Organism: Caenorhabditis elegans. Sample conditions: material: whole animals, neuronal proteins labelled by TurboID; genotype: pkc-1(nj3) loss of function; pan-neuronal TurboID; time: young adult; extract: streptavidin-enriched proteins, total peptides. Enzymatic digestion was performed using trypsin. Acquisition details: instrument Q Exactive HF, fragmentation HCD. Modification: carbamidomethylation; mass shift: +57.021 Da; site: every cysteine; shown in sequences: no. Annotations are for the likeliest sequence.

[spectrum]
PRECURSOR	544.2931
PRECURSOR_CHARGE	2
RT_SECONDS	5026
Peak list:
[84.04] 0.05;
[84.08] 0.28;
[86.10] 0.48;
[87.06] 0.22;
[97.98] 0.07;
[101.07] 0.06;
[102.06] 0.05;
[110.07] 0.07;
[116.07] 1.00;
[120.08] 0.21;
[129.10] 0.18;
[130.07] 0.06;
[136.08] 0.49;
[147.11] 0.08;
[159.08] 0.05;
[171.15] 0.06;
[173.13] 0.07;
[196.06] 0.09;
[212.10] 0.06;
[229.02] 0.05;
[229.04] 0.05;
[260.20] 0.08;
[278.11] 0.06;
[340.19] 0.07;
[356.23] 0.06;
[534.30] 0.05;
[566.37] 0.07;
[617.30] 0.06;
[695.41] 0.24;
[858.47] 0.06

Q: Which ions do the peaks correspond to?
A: [(116.07, "y1"), (356.23, "b3"), (566.37, "b5"), (695.41, "b6"), (858.47, "b7"), (212.10, "y2-18"), (617.30, "y5-18"), (278.11, "internal YN"), (340.19, "internal PIE"), (84.04, "E-18 immonium"), (84.08, "K-17 immonium"), (86.10, "L/I immonium"), (87.06, "N immonium"), (102.06, "E immonium"), (136.08, "Y immonium")]

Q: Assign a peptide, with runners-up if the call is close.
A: KNLPIEYNP
Est. probability: 99%
Alternative assignments: none

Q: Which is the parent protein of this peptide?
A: Major sperm protein 32 (msp-32, P53018), residues 182 to 190 (other genes whose proteins hold it: 15).

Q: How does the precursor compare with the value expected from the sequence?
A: +0.6 ppm, based on a calculated m/z of 544.2928.

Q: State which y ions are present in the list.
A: y1.